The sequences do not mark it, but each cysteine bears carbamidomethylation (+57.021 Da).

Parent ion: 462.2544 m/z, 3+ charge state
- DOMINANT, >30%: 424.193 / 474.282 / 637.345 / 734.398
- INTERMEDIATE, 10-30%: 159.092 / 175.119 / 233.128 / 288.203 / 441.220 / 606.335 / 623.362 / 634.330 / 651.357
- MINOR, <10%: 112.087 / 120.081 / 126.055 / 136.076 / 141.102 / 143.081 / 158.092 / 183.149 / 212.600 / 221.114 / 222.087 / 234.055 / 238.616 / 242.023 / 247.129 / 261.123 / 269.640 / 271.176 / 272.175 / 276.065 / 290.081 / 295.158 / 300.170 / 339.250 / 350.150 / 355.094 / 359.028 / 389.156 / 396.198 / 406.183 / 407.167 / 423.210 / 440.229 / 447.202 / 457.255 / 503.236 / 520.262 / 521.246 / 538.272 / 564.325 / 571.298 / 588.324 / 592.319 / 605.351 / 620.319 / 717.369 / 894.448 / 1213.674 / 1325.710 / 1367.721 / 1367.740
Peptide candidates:
#1 (+42.01)-QNRPIPYWIR [fairly high]
Elemental formula: C65H97N19O15 | Precursor error: +0.2 ppm | Explained intensity: 76% | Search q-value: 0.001 | Order not fixed by the main ion series: Q1-R3
Annotated peaks:
- imm. R-NH3, 112.087
- imm. Y, 136.076
- a1, 143.081
- y1-NH3, 158.092
- imm. W, 159.092
- y1, 175.119
- b3-NH3^2, 212.600
- b3^2, 221.114
- PY-CO internal, 233.128
- PY internal, 261.123
- b4^2, 269.640
- y2-NH3, 271.176
- WI-CO internal, 272.175
- y2, 288.203
- WI internal, 300.170
- YW internal, 350.150
- b3-H2O, 423.210
- b3-NH3, 424.193
- b3, 441.220
- PYW internal, 447.202
- y3-NH3, 457.255
- y3, 474.282
- b4-H2O, 520.262
- b4-NH3, 521.246
- b4, 538.272
- y4-NH3, 620.319
- a5, 623.362
- b5-NH3, 634.330
- y4, 637.345
- b5, 651.357
- y5-NH3, 717.369
- y5, 734.398
- b7-NH3, 894.448

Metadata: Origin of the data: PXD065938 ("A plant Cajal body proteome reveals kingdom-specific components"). Species sampled: Nicotiana benthamiana. Sample conditions: material: leaf; extract: streptavidin-enriched biotinylated proteins; treatment: biotin labelling; method: Q Exactive HF, top7; pooled peak list. Digested with trypsin. Fragment m/z values are singly charged equivalents where a charge could be assigned, and as recorded otherwise.